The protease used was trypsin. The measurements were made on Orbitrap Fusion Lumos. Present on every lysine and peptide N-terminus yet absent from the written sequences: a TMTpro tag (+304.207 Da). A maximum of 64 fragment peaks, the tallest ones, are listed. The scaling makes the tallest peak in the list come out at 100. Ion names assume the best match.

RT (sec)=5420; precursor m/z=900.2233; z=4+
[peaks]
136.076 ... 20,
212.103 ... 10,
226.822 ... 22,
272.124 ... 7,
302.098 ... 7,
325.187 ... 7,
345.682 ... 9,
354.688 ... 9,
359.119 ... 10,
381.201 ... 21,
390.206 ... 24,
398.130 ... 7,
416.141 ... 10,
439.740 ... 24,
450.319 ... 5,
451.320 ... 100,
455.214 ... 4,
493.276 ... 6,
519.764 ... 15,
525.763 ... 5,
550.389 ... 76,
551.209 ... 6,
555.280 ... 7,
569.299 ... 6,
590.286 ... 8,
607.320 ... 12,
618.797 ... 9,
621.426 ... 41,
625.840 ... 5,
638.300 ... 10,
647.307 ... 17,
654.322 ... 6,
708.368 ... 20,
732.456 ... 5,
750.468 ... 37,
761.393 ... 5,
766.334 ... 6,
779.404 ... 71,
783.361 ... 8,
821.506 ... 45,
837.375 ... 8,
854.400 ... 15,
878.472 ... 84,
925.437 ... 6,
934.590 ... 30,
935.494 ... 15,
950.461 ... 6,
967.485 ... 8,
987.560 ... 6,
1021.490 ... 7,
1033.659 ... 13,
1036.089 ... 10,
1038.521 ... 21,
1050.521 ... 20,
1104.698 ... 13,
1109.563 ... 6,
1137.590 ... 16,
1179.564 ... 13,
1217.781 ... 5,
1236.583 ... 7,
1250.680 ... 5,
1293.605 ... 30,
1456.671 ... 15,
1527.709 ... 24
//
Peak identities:
- 451.320: y1
- 550.389: y2
- 621.426: y3
- 750.468: y4
- 821.506: y5
- 934.590: y6
- 1033.659: y7
- 1104.698: y8
- 1217.781: y9
- 987.560: y17++
- 1036.089: y18++
- 493.276: b2
- 607.320: b3
- 708.368: b4
- 779.404: b5
- 878.472: b6
- 935.494: b7
- 1050.521: b8
- 1179.564: b9
- 1236.583: b10
- 1293.605: b11
- 1456.671: b12
- 1527.709: b13
- 732.456: y4-H2O
- 761.393: b5-H2O
- 212.103: int PN
- 272.124: int VGD
- 302.098: int GDE
- 325.187: int PNL
- 359.119: int GDEG
- 136.076: imm. Y
Suggested sequence: GMNTAVGDEGGYAPNLGSNAEALAVIAEAVK (confidence 0.99)
Calculated monoisotopic mass: 3596.8642 Da; Error: -0.0 ppm; Explained intensity: 69%; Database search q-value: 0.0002